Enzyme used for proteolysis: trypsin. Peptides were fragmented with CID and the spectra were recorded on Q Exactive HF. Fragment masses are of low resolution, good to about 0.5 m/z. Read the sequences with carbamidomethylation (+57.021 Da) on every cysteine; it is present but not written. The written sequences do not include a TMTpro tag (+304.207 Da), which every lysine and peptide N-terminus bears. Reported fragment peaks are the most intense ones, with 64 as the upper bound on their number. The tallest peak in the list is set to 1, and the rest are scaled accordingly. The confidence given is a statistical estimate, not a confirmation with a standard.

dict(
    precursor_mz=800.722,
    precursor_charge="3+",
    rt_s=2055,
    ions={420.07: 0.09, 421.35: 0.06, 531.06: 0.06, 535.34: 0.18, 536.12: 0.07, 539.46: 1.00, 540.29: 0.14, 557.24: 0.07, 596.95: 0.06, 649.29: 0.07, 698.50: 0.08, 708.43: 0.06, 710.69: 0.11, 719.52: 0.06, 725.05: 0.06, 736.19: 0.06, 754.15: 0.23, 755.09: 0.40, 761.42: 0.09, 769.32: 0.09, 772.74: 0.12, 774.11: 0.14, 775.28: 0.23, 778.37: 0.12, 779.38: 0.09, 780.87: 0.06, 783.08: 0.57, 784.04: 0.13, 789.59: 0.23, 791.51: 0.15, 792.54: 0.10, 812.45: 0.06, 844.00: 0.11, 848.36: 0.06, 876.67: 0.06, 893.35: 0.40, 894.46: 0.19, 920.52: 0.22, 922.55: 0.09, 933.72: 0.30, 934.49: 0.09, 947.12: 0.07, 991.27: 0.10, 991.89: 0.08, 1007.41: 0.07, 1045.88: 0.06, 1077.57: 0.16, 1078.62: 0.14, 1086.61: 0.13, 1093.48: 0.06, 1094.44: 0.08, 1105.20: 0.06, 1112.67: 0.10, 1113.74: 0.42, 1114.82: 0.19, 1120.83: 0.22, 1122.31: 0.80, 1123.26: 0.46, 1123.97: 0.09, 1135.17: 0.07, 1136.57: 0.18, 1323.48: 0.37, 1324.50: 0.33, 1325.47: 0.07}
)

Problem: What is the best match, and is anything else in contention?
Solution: DDNEDNSNDGTQPSKR
Estimated confidence: near certain, 99%

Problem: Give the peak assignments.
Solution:
535.34	b2
539.46	y7^2
596.95	y8^2
649.29	b3
778.37	b4
791.51	y4
792.54	y4 13C
876.67	y13^2
893.35	b5
894.46	b5 13C
933.72	y14^2
991.27	y15^2
1007.41	b6
1077.57	y7
1094.44	b7
1113.74	b15^2
1323.48	b9
1324.50	b9 13C

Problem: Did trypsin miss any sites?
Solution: 1 missed: after K15.

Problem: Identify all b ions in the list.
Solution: b2, b3, b4, b5, b6, b7, b9 and b15.

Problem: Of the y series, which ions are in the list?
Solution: y4, y7, y8, y13, y14 and y15.